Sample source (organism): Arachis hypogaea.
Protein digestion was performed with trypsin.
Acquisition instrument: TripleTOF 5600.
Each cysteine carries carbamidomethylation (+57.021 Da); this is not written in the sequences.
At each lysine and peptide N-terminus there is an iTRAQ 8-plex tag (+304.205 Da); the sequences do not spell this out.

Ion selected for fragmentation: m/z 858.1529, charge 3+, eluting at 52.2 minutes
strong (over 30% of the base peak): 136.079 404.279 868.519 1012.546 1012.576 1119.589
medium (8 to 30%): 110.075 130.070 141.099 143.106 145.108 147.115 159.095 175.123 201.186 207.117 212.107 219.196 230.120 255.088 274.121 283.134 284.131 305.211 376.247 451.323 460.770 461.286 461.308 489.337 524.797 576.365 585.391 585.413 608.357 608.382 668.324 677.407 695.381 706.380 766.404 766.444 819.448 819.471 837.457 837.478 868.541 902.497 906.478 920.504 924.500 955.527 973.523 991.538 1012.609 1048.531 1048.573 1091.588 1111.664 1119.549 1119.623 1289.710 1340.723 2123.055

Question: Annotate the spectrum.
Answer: y_5 (585.41), y_8 +PAD (868.52), y_10 +GS (1012.58), y_11 +V (1111.66), b_1 +A (376.25), b_2 +L (489.34), b_4 +CG (706.38), b_5 +L (819.47), b_6 +T (920.50), b_7 +A (991.54), b_8 +G (1048.57), b_9 +A (1119.62), b_11 +IG (1289.71), b_6-H2O (902.50), tag ion (305.21)

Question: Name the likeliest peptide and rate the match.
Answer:
1. ALCGLTAGAIGATVGSPADLALIR | confident, 99%

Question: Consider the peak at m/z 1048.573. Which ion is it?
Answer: m/z 1048.573, ion b_8, the first 8 residues (ALCGLTAG), charge 1+.

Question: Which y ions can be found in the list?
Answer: y5, y8, y10 and y11.

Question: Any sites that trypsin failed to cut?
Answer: Zero.

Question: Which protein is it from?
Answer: Mitochondrial dicarboxylate/tricarboxylate transporter DTC (Ahy_B10g106520, A0A444XBQ4), residues 113 to 136 (shared; other genes: 1).